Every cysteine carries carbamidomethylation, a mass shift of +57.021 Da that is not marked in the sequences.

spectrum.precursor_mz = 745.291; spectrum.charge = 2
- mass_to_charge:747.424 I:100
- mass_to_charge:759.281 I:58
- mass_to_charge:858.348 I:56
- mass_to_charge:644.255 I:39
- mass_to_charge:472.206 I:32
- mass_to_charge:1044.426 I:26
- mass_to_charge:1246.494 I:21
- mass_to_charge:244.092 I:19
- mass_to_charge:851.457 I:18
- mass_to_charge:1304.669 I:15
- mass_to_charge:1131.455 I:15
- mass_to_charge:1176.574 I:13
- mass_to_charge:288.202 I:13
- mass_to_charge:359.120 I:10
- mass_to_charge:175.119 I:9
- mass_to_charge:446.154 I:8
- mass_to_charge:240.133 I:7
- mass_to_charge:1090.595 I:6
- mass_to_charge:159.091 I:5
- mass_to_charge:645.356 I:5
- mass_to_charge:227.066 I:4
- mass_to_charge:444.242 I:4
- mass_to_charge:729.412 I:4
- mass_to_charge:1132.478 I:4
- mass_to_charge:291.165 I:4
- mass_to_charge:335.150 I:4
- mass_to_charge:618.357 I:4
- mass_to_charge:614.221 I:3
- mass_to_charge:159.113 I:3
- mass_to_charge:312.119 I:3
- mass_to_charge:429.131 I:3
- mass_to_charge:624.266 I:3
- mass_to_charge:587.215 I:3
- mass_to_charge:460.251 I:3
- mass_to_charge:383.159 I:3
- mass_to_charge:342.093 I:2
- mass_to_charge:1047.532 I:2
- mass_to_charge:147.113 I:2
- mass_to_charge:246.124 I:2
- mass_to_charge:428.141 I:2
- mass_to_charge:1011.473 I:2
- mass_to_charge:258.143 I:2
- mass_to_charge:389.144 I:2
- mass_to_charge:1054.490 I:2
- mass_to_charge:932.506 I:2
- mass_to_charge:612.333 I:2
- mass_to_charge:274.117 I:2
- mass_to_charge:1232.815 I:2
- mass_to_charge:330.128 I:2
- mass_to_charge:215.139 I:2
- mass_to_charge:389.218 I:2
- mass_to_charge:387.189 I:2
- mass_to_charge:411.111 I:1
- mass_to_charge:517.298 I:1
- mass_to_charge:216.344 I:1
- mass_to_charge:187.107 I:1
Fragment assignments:
* 759.28 = y6
* 858.35 = y7
* 644.26 = y5
* 472.21 = y3
* 1044.43 = y8
* 1246.49 = y10
* 244.09 = b2
* 1131.46 = y9
* 359.12 = b3
* 175.12 = y1
* 446.15 = b4
* 159.09 = imm(W)
* 227.07 = b2-NH3
* 335.15 = y2
* 614.22 = b5-H2O
* 342.09 = b3-NH3
* 246.12 = internal-SW-CO
* 428.14 = b4-H2O
* 389.14 = internal-DSW
* 274.12 = internal-SW
Likeliest peptide: DQDSWVDGDHCR
Confidence in the match: 99%
Matched intensity: 57%
Neutral mass: 1488.567 Da

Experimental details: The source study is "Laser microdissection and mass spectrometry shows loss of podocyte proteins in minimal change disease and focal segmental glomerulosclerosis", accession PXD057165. The sample derives from Homo sapiens. Recorded for this sample: material: kidney glomeruli (laser-microdissected, FFPE biopsy); clinical group: membranous nephropathy. The proteins underwent trypsin digestion. What were the spectra measured on? Q Exactive.